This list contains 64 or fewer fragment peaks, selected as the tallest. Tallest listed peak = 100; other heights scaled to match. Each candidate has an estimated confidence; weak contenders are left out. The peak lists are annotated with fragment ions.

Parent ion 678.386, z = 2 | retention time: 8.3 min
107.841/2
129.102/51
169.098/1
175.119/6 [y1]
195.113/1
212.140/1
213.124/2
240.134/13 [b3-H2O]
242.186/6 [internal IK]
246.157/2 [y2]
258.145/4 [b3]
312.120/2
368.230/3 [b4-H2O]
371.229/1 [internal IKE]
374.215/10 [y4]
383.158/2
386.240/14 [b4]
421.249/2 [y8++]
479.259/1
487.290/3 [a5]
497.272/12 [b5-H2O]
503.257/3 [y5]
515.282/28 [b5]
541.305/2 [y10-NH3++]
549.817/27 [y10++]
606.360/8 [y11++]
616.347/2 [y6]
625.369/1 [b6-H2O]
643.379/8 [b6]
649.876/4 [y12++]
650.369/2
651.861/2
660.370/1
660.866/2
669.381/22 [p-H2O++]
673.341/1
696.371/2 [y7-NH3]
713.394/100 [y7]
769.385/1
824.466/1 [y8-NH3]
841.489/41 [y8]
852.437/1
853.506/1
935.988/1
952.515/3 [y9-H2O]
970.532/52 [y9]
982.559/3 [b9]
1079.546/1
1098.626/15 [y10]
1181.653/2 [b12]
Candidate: GSIKEKPIEGAAR (confidence 99%)
Mods: none | Formula: C58H102N18O19 | Monoisotopic mass: 1354.7569 Da | Matched intensity: 84% | Bond coverage: 11 of 12 | Protein: Uncharacterized protein (Amuc_1169, B2URA9) | Location: 382-394

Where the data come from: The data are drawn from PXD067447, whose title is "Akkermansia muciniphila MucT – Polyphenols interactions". This sample is of Akkermansia muciniphila ATCC BAA-835 origin. Sample details: strain: MucT (ATCC BAA-835); material: cells; medium: basal medium; treatment: vehicle control; time: 12 h. Proteolytic enzyme: trypsin. Spectra from Orbitrap Exploris 480, fragmentation method HCD.